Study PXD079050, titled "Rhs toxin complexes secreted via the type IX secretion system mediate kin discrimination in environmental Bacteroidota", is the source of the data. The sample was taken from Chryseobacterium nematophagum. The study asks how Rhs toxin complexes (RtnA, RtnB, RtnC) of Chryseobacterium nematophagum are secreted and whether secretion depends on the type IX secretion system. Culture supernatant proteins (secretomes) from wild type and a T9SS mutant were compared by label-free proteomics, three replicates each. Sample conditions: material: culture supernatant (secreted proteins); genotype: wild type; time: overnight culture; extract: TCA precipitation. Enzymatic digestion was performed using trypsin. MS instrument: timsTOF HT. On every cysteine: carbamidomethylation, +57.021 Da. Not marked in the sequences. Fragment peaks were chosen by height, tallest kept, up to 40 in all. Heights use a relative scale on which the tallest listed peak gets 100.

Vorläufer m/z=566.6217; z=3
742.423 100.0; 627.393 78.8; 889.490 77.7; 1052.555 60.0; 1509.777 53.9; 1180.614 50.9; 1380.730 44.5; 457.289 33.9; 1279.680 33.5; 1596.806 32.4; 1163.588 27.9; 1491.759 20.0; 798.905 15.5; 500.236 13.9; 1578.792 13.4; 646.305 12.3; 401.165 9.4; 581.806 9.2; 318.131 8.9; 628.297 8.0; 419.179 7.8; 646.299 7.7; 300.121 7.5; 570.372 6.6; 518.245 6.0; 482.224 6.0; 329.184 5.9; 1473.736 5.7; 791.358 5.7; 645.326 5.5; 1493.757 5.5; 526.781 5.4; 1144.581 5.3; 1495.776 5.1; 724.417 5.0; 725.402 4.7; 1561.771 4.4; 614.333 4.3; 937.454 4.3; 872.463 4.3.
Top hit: TSETVQYFDGLGRPK (confidence 99%)
Mods: none
Molecular formula: C75H116N20O25
Calculated monoisotopic mass: 1696.8420 Da
Precursor error: +0.7 ppm
Explained intensity: 93%
Stretches of unproven order: G12-K15
Peak identities:
300.121: b3-18
318.131: b3
329.184: TVQ internal
401.165: b4-18
419.179: b4
457.289: y4
500.236: b5-18
518.245: b5
526.781: y9^2
570.372: y5
581.806: y10-18^2
627.393: y6
628.297: b6-18
646.305: b6
724.417: y7-18
725.402: y7-17
742.423: y7
791.358: b7-18
798.905: y14^2
872.463: y8-17
889.490: y8
1052.555: y9
1163.588: y10-17
1180.614: y10
1279.680: y11
1380.730: y12
1491.759: y13-18
1509.777: y13
1578.792: y14-18
1596.806: y14